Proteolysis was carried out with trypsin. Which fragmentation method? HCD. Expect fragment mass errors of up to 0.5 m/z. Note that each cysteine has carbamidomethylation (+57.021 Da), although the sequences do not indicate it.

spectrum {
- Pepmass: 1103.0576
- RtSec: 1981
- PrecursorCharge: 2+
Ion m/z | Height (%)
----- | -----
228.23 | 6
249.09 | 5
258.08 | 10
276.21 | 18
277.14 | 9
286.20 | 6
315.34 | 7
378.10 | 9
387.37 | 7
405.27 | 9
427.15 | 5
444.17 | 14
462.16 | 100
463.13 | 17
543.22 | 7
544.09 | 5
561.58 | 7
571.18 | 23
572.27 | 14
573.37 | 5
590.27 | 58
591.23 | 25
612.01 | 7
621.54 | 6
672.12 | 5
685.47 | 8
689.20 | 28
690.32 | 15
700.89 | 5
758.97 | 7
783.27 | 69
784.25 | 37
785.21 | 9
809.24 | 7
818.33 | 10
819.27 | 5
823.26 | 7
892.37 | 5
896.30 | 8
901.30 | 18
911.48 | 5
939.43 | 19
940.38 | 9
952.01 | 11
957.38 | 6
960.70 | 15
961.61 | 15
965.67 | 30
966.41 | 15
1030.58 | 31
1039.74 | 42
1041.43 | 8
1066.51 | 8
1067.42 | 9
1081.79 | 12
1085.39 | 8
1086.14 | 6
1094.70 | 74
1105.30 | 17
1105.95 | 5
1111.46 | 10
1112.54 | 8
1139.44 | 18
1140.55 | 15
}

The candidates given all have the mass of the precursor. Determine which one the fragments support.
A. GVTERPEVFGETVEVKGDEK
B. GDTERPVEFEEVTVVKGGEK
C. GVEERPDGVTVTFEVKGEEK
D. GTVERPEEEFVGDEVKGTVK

It's C: GVEERPDGVTVTFEVKGEEK. Ion types: b and y; matched: 7 for A, 3 for B, 17 for C and 6 for D.

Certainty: 99%
Ion assignments: 258.08 -> a3 or y2-H2O | 276.21 -> y2 | 286.20 -> b3 | 405.27 -> y3 | 444.17 -> y4-H2O | 462.16 -> y4 | 463.13 -> y4 isotope | 543.22 -> a5 | 571.18 -> b5 | 590.27 -> y5 | 591.23 -> y5 isotope | 689.20 -> y6 | 690.32 -> y6 isotope | 783.27 -> b7 | 784.25 -> b7 isotope | 818.33 -> y7 | 819.27 -> y7 isotope | 823.26 -> b8-NH3 | 911.48 -> a9 | 939.43 -> b9 | 940.38 -> b9 isotope | 960.70 -> y17 2+ | 965.67 -> b18 2+ or y8 | 1066.51 -> y9 | 1139.44 -> b11 | 1140.55 -> b11 isotope